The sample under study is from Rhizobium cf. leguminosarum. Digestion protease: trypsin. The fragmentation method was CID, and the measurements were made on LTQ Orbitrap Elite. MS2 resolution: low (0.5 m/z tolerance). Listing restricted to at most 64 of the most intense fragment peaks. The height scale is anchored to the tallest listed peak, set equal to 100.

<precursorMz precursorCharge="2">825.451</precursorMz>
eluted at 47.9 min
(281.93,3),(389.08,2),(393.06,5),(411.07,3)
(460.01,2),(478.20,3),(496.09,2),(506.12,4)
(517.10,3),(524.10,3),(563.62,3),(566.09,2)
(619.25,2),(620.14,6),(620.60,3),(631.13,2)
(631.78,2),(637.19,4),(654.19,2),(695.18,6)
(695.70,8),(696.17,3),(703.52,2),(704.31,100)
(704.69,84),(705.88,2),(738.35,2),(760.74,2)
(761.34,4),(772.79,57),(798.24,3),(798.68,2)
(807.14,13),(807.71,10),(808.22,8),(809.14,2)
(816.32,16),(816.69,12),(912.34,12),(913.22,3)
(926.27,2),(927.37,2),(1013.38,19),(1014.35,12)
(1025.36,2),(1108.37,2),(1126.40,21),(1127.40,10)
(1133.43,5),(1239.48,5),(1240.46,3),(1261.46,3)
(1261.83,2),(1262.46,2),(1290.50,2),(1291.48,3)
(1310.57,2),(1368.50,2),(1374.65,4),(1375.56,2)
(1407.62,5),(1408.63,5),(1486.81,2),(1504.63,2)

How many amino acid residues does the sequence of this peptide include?
Number of residues: 16.

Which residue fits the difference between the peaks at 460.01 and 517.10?
That is a gap of 57.09, so it matches glycine (G) (residue mass 57.02).

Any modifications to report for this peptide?
No, there is none to report.

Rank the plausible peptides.
1) EIPAILTSGNHGAIEK (strong)

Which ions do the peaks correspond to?
389.08 = y3, 393.06 = b4-H2O, 411.07 = b4, 460.01 = y4, 506.12 = b5-H2O, 517.10 = y5, 524.10 = b5, 563.62 = y11²⁺, 619.25 = b6-H2O, 654.19 = y6, 695.70 = y14-H2O²⁺ or y14-NH3²⁺, 704.31 = y14²⁺, 738.35 = b7, 816.32 = parent-H2O²⁺, 912.34 = y9, 913.22 = y9 M+1, 1013.38 = y10, 1014.35 = y10 M+1, 1126.40 = y11, 1127.40 = y11 M+1, 1133.43 = b11, 1239.48 = y12, 1240.46 = y12 M+1, 1261.46 = b13, 1374.65 = b14, 1375.56 = b14 M+1, 1407.62 = y14, 1408.63 = y14 M+1

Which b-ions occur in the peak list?
b4, b5, b7, b11, b13 and b14.